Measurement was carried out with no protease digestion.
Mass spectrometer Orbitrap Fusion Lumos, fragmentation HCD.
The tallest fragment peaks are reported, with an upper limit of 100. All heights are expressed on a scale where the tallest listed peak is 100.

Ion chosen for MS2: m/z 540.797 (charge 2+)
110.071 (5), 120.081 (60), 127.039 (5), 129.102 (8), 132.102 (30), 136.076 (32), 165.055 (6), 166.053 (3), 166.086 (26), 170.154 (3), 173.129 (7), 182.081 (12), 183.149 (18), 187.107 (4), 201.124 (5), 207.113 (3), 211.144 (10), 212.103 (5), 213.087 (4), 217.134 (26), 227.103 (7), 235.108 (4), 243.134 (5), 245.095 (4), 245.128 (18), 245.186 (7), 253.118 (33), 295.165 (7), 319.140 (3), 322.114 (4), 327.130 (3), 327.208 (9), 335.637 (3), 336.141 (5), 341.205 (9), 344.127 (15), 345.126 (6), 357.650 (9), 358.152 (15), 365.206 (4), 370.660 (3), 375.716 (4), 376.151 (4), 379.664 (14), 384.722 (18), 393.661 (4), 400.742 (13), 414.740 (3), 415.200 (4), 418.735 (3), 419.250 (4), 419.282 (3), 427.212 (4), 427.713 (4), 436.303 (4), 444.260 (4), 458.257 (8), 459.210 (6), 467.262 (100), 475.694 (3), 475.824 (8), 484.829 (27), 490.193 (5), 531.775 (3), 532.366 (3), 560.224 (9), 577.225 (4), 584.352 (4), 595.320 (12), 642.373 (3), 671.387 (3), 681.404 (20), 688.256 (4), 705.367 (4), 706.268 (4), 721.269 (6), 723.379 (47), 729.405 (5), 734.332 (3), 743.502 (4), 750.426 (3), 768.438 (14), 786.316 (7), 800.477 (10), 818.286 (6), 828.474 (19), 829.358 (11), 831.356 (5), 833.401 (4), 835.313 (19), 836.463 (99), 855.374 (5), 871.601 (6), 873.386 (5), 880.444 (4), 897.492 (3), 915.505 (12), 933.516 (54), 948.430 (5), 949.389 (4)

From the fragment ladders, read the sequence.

Since the precursor at m/z 540.797 has charge 2+, its neutral mass is 1079.579 Da.

In the y series, reading runs from the C-terminus and begins at water plus a proton (19.018):
y1 166.086: +147.068 = F
y2 253.118: +87.032 = S
y ion 595.320: +342.202 = a gap (residues unknown)
y ion 723.379: +128.059 = Q
y ion 836.463: +113.084 = L/I
y ion 933.516: +97.053 = P
Subtract the last y ion from the whole peptide (MH+): 147.07 = F

Take a proton (1.007) as the start and read the b series from the N-terminus:
b2 245.128: +244.121 = a gap consistent with F + P, or L/I + M
b ion 642.373: +397.245 = a gap (residues unknown)
b ion 729.405: +87.032 = S
b ion 828.474: +99.069 = V
b ion 915.505: +87.031 = S
Interval from the last b ion to the full peptide (MH+ less H2O): 147.07 = F

Across the two ladders, b 642.373 to the complement of y 595.320: 156.10 = R

Peptide match FPLQRSVSF; calc. mass 1079.576 Da. The ladders do not distinguish L from I.

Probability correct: 0.99
Labelled peaks:
y1 166.09
y2 253.12
y5 595.32
y6 723.38
y7 836.46
y7^2+ 418.74
y8 933.52
y8^2+ 467.26
b2 245.13
b5 642.37
b6 729.41
b6^2+ 365.21
b7 828.47
b7^2+ 414.74
b8 915.51
b8^2+ 458.26
y2-18 235.11
y6-18 705.37
b8-18 897.49
a2 217.13
a7 800.48
internal-PL-28 183.15
internal-SV 187.11
internal-PL 211.14
internal-PLQRSV 681.40
immonium F 120.08